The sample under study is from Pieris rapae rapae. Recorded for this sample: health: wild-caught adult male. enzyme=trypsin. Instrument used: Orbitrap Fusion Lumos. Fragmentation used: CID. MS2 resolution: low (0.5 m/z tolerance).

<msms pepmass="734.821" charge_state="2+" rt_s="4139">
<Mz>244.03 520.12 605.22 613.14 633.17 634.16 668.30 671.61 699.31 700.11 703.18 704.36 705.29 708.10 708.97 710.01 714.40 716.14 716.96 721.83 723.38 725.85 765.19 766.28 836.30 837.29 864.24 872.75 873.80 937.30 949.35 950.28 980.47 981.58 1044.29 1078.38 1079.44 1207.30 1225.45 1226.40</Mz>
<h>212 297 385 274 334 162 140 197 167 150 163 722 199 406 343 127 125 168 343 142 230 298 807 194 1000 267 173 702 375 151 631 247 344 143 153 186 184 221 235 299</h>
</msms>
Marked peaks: y5 = 605.22, y6 = 765.19, y7 = 836.30, y8 = 949.35, y9 = 1078.38, y10 = 1225.45, y10 2+ = 613.14, b2 = 244.03, b4 = 520.12, b5 = 633.17, b6 = 704.36, b7 = 864.24, b10 = 1207.30, y11-H2O 2+ = 668.30, precursor-H2O 2+ = 725.85, b5 isotope = 634.16, b6 isotope = 705.29, y6 isotope = 766.28, y7 isotope = 837.29, y8 isotope = 950.28
Peptide call: DQFELAC[Carbamidomethyl]DDLSR
Confidence: confident
Could also be: none found
Calculated monoisotopic mass: 1467.6300 Da; Intensity explained: 59%; Backbone bonds with an ion: 7 of 11